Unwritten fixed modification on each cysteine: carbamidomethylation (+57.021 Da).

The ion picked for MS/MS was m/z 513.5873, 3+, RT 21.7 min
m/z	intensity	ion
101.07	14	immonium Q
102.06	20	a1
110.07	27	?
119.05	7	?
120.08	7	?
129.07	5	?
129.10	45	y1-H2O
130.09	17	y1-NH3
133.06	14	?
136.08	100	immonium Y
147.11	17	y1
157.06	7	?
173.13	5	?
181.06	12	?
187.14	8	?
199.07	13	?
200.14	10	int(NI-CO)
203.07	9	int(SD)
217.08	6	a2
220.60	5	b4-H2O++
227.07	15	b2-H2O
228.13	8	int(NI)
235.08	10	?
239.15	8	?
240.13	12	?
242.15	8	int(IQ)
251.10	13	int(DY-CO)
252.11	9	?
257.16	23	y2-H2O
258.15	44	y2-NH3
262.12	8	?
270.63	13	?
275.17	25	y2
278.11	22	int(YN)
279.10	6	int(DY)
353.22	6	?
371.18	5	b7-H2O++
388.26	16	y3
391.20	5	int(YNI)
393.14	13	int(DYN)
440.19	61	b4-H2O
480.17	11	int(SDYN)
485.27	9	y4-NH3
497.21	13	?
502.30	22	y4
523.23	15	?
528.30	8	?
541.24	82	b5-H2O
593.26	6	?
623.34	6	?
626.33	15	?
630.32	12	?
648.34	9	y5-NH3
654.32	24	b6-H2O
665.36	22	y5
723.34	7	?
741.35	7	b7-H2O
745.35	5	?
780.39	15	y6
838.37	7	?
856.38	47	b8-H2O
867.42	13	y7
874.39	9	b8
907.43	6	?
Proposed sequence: EDGRTLSDYNIQK
Confidence in the match: 0.99
Formula: C64H103N19O25
Calculated monoisotopic mass: 1537.7372 Da
Intensity explained: 74%
Neutral mass: 1537.740 Da

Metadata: The sample is from Homo sapiens. The study asks why the celiac disease associated HLA-DQ variants DQ2.5, DQ2.2 and DQ7.5 carry different disease risks by comparing the self-peptides they present. HLA-DQ molecules were affinity purified from nine EBV-transformed B-lymphoblastoid cell lines, three per DQ type, and the bound peptides were eluted. Each cell line had two biological experiments, each run in triplicate by LC-MS/MS, for label-free relative quantification and binding motif analysis. The method of fragmentation was HCD.